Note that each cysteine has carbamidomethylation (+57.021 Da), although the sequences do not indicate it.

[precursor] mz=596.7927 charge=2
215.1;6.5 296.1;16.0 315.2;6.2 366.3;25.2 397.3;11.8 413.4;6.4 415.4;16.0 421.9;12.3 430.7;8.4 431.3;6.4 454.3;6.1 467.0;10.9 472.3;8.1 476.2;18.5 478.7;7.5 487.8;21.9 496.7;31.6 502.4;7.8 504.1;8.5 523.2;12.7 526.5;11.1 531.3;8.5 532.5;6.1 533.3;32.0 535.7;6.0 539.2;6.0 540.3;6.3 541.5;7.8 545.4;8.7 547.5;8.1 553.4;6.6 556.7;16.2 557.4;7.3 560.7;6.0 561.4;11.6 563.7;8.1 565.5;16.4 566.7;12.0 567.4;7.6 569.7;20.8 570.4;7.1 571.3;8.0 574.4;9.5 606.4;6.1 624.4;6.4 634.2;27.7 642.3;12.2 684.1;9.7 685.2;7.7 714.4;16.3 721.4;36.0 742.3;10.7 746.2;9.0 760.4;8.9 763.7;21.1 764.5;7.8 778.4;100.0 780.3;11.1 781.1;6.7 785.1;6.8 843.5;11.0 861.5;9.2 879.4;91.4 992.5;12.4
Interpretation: LSITGSTGEN[Deamidated]GR (0.90)
Mods: deamidation on N10 | Molecular formula: C47H81N15O21 | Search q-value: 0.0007 | Measured neutral mass: 1191.571 Da | Order taken from the database: E9-R12
Fragment ions:
476.2 → y4
533.3 → y5
634.2 → y6
721.4 → y7
778.4 → y8
879.4 → y9
992.5 → y10
496.7 → y10^2
540.3 → y11^2
415.4 → b4
472.3 → b5
215.1 → y2-NH3
760.4 → y8-H2O
397.3 → b4-H2O
454.3 → b5-H2O
541.5 → b6-H2O

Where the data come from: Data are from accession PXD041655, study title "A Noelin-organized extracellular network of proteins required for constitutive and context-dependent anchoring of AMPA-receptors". Organisms in this study: Mus musculus and Rattus norvegicus. Experimental condition: method: Orbitrap Elite, nanoLC-MS/MS, CID top-10, positive; genotype: wild type; treatment: affinity purification with anti-GluA1-4 antibody mix. Cleavage enzyme: trypsin. Note that fragmentation was by CID. MS2 resolution: low (0.5 m/z tolerance).